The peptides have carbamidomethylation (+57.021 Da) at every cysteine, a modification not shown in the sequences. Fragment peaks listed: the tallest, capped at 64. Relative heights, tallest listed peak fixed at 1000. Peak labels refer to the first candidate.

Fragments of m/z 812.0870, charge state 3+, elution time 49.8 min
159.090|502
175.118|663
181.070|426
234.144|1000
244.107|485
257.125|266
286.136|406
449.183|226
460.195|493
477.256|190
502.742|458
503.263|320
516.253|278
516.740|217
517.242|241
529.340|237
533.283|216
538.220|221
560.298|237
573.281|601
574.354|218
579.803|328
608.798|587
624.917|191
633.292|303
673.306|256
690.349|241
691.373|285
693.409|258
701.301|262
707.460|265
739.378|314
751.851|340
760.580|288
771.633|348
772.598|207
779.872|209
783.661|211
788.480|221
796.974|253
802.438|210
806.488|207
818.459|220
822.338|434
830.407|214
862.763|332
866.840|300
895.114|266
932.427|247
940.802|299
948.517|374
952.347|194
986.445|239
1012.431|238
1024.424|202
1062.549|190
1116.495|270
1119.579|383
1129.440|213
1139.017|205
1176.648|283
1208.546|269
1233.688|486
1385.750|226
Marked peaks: 234.144 -> y2 +SK, 574.354 -> y5 +NLL, 788.480 -> y7 +TL, 948.517 -> y8 +C, 1062.549 -> y9 +N, 1119.579 -> y10 +G, 560.298 -> y10 2+, 181.070 -> b1 +(carb)-H, 822.338 -> b7, 460.195 -> b8 2+ +P, 516.740 -> b9 2+ +I, 573.281 -> b10 2+ +L, 608.798 -> b11 2+ +A, 1385.750 -> y13-NH3, 517.242 -> b9 2+ 13C
Possible sequences: {"(carb)-HPDSDLNPILAVGNCTLNLLSK": "very likely"}
PTMs: carbamylation on the N-terminus; Mass error: +2.9 ppm; Share of listed intensity explained: 30%; Bond coverage: 12 of 21; Protein match: Aldehyde oxidase (AOX1, Q06278); Protein positions: 363-384; Species: Homo sapiens; Measured neutral mass: 2433.239 Da; Residues whose order the peaks leave open: P2-N7, T16-L17, N18-L20, S21-K22

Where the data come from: Sampled organism(s): Homo sapiens. Sample details: strain: HepaRG; material: differentiated HepaRG cells. The proteins underwent trypsin digestion. Note that the instrument was 6550 iFunnel Q-TOF LC/MS.